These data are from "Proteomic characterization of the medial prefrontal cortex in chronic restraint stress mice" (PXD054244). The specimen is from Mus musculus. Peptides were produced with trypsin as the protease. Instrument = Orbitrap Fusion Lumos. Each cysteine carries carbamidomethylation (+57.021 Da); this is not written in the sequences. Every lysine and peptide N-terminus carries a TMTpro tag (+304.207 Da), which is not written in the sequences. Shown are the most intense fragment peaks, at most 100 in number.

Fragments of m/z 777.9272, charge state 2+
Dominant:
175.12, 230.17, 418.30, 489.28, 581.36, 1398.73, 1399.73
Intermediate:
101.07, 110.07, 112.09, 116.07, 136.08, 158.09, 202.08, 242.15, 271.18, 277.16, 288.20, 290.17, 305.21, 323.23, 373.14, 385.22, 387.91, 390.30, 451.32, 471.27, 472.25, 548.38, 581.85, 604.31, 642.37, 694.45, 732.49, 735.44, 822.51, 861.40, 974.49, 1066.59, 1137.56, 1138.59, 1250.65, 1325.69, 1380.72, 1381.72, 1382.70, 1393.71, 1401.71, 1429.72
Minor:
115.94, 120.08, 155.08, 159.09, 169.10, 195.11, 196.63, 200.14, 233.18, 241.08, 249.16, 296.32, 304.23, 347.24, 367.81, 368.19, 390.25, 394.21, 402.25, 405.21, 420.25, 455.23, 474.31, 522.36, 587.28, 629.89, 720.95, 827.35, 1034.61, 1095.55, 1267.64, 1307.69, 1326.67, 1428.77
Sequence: LYLQEDSNLR (99%)
Modifications: only the fixed ones
Elemental formula: C62[13C]7H112N16[15N]2O22
Monoisotopic mass: 1553.8374 Da
Error: +1.6 ppm
Intensity explained: 50%
Backbone bonds with an ion: 9 of 9
Taxon: Mus musculus
Precursor neutral mass: 1553.840 Da
Assigned peaks:
175.12  y1+
288.20  y2+
402.25  y3+
489.28  y4+
604.31  y5+
861.40  y7+
974.49  y8+
1137.56  y9+
418.30  b1+
581.36  b2+
694.45  b3+
822.51  b4+
1066.59  b6+
1267.64  b8+
1380.72  b9+
158.09  y1-NH3+
271.18  y2-NH3+
385.22  y3-NH3+
471.27  y4-H2O+
472.25  y4-NH3+
587.28  y5-NH3+
390.30  a1+
202.08  int. SN
242.15  int. LQ
249.16  int. YL-CO
277.16  int. YL
373.14  int. QED
101.07  immonium Q
112.09  immonium R-NH3
136.08  immonium Y
305.21  tag ion